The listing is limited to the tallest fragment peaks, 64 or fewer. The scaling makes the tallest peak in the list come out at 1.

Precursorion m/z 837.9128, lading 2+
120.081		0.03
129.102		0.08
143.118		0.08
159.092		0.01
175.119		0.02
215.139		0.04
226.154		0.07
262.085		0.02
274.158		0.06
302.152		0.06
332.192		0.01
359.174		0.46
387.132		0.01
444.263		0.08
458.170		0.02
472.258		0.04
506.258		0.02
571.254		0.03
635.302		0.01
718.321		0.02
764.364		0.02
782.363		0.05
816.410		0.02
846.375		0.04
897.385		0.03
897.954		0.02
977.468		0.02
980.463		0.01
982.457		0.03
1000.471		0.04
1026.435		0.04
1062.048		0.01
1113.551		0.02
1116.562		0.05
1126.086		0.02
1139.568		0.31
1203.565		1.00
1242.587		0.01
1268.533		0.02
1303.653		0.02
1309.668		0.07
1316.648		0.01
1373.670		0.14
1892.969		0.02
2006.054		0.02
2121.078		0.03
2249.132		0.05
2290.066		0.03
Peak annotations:
y1: 175.119
y8: 977.468
y10: 1203.565
y11: 1316.648
y12: 1373.670
b2: 302.152
b3: 359.174
b4: 472.258
y10-CH4SO: 1139.568
y12-CH4SO: 1309.668
a1: 143.118
a2: 274.158
a4: 444.263
Putative peptide: (+57.02)-IMGIPEDEQM(+15.99)GLLR
Certainty: 0.35
Competing matches: n/a
Measured neutral mass: 1673.811 Da

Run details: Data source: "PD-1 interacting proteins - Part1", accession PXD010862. The sample derives from Mus musculus. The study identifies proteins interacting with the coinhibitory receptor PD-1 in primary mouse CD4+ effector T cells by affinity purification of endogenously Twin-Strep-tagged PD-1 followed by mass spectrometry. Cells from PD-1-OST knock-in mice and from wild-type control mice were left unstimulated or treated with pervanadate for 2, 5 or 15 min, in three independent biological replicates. The sample: material: CD4+ effector T cells; extract: Strep-Tactin affinity purification of PD-1 complexes. The protease used was trypsin. The instrument used was Orbitrap Fusion Lumos. Note that fragments of known charge are reported as if singly charged.